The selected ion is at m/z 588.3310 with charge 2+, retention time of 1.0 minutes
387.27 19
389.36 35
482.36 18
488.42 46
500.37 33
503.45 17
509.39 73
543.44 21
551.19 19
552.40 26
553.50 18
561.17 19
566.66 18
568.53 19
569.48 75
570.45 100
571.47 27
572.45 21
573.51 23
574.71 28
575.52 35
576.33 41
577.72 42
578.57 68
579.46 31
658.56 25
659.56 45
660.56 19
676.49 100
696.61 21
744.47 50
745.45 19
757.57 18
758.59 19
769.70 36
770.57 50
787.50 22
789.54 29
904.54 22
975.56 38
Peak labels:
m/z 389.36: y3
m/z 488.42: y4
m/z 676.49: y6
m/z 789.54: y7
m/z 904.54: y8
m/z 975.56: y9
m/z 387.27: b4
m/z 500.37: b5
m/z 787.50: b8
m/z 482.36: b5-H2O
Peptide call: LSADLSTVLTR, probability 0.99
PTMs: none
Calculated mass: 1174.6558 Da
Error: -7.1 ppm
Backbone bonds with an ion: 6 of 10
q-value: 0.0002
Neutral mass: 1174.647 Da

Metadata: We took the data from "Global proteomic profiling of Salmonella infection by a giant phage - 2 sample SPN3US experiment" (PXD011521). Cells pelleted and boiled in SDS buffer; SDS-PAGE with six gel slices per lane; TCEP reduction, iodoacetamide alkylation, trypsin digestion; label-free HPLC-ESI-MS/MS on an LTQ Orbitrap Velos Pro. Digestion enzyme: trypsin. The mass spectrometer used for acquisition was LTQ Orbitrap Velos. Fragments were measured at unit resolution, so match them within 0.5 m/z.